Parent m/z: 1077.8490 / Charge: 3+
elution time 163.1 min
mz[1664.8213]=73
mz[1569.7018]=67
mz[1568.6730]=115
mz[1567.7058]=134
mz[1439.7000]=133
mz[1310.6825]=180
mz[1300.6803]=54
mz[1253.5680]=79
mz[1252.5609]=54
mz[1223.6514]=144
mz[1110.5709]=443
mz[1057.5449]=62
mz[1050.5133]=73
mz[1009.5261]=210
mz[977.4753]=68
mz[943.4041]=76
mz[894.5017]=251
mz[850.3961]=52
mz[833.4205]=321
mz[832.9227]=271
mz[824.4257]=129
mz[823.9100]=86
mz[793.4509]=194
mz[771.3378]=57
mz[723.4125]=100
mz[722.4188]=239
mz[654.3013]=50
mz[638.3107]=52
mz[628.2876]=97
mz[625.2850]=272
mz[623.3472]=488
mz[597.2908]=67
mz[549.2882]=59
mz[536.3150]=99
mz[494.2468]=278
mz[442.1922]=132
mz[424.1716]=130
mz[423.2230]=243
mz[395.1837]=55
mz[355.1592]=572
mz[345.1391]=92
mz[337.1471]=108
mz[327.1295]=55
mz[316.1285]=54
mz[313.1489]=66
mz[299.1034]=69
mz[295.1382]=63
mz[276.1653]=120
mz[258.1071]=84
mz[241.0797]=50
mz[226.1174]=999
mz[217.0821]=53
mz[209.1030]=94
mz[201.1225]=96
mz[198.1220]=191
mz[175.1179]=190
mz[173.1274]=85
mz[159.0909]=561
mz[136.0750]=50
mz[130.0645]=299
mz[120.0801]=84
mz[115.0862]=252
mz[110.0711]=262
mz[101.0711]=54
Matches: {"VWHAMPQSLSDWEPQESLTDTAVSLFTR": 0.99}
PTMs: none
Molecular formula: C144H215N37O46S
Precursor mass error: -2.8 ppm
Backbone bonds with an ion: 17 of 27
Order taken from the database: V1-A4, P6-Q7, S8-L9, S10-D11, W12-E13, P14-E16, L25-F26
Peak labels: 101.0711 (imm Q) | 110.0711 (imm H) | 120.0801 (imm F) | 159.0909 (imm W) | 173.1274 (internal-SL-CO) | 175.1179 (y1) | 198.1220 (internal-PQ-CO) | 201.1225 (internal-SL) | 209.1030 (internal-HA) | 217.0821 (internal-ES) | 226.1174 (internal-PQ) | 258.1071 (internal-QE) | 276.1653 (y2) | 313.1489 (b5++) | 316.1285 (internal-WE) | 327.1295 (internal-QES-H2O) | 337.1471 (internal-EPQ-H2O) | 345.1391 (internal-QES) | 355.1592 (internal-EPQ) | 442.1922 (internal-PQES) | 494.2468 (b4) | 536.3150 (y4) | 597.2908 (a5) | 623.3472 (y5) | 625.2850 (b5) | 628.2876 (internal-PQSLSD) | 722.4188 (y6) | 793.4509 (y7) | 823.9100 (y15-H2O++) | 832.9227 (y15++) | 833.4205 (y15++ isotope) | 850.3961 (b7) | 894.5017 (y8) | 1009.5261 (y9) | 1050.5133 (b9) | 1110.5709 (y10) | 1223.6514 (y11) | 1252.5609 (b11) | 1253.5680 (b11 isotope) | 1310.6825 (y12) | 1567.7058 (b13) | 1664.8213 (y15)

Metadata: The peptides come from proteins digested with trypsin. Spectra from Q Exactive, fragmentation method HCD.